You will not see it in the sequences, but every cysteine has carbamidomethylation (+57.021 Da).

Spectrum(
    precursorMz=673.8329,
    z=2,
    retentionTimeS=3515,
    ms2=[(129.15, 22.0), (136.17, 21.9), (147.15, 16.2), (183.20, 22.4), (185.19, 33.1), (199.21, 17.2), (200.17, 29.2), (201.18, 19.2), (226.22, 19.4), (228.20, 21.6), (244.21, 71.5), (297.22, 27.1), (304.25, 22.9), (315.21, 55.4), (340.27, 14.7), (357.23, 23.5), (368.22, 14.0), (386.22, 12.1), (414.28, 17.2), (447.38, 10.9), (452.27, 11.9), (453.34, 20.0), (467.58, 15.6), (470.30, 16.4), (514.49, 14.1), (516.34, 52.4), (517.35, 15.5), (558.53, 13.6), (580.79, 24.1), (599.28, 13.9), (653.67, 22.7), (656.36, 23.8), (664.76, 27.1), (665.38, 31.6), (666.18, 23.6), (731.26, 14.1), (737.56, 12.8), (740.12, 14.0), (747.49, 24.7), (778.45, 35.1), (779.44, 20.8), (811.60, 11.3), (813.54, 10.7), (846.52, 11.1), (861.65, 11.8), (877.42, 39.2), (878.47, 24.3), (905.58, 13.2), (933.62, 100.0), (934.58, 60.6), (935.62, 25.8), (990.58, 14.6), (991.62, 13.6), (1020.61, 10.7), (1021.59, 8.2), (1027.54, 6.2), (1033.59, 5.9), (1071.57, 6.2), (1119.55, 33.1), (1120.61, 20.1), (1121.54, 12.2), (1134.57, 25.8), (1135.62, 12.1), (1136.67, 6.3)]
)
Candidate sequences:
  QVEIVFDPDER, 99%
Chemical formula: C59H91N15O21; Monoisotopic mass: 1345.6514 Da; Mass error: -0.1 ppm; Intensity explained: 32%; Backbone bonds with an ion: 6 of 10; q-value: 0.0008; Source protein: 4-diphosphocytidyl-2-C-methyl-D-erythritol kinase, chloroplastic (ISPE, O81014); Protein positions: 46-56; Stretches of unproven order: Q1-V2, F6-D7, P8-D9, E10-R11
Fragment assignments:
304.25 → y2
516.34 → y4
778.45 → y6
877.42 → y7
990.58 → y8
1119.55 → y9
228.20 → b2
357.23 → b3
470.30 → b4
340.27 → b3-NH3
452.27 → b4-H2O
453.34 → b4-NH3
813.54 → b7-H2O
200.17 → a2
664.76 → p-H2O^2
517.35 → y4 13C
779.44 → y6 13C
878.47 → y7 13C
1120.61 → y9 13C

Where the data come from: The sample under study is from Arabidopsis thaliana. Sample details: material: seedlings; time: 10 days old. enzyme=trypsin. The measurements were made on Orbitrap Fusion. Low-resolution MS/MS; allow 0.5 m/z on fragment masses.